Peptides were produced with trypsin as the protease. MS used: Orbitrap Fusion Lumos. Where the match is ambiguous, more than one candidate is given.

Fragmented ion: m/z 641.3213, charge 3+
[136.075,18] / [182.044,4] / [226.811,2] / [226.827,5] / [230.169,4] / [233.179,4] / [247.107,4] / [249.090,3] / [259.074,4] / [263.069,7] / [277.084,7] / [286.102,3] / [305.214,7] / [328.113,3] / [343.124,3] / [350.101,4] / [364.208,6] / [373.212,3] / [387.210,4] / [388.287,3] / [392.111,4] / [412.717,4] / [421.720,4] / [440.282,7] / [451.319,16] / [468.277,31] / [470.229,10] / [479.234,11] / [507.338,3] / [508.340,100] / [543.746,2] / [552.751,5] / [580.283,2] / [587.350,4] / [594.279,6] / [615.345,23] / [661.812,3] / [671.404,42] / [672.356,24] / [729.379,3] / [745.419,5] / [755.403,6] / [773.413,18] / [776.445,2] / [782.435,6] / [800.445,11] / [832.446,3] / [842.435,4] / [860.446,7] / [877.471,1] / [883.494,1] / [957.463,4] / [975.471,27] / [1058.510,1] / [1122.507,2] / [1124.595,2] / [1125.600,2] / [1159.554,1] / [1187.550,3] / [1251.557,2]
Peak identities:
- y2, 508.34
- y3, 671.40
- b1, 468.28
- b6, 975.47
- b2, 615.35
- b4, 773.41
- imm. Y, 136.08
- y1, 451.32
- y4, 800.45
- whole tag, 305.21
- b5, 860.45
- a1, 440.28
- internal M(+15.99)E, 277.08
- internal DM(+15.99), 263.07
- b4-H2O, 755.40
- y4-H2O, 782.44
- a4, 745.42
- b5-H2O, 842.44
- b6-H2O, 957.46
- internal SDM(+15.99), 350.10
- a2, 587.35
- internal DM(+15.99)E, 392.11
- internal M(+15.99)E-H2O, 259.07
- internal M(+15.99)E-CO, 249.09
- a5, 832.45
- b8-CH4SO, 1187.55
- b8, 1251.56
- b7, 1122.51
- b7-CH4SO, 1058.51
Call: (+304.21)-YFGTSDM(+15.99)EYGK(+304.21)
Estimated confidence: 99%
Runners-up: none in contention
Chemical formula: C74[13C]14H130N14[15N]4O27S; Mass error: -0.2 ppm; Cleavages seen: 9 of 10; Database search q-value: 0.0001; Observed mass: 1920.942 Da; Residues whose order the peaks leave open: G3-T4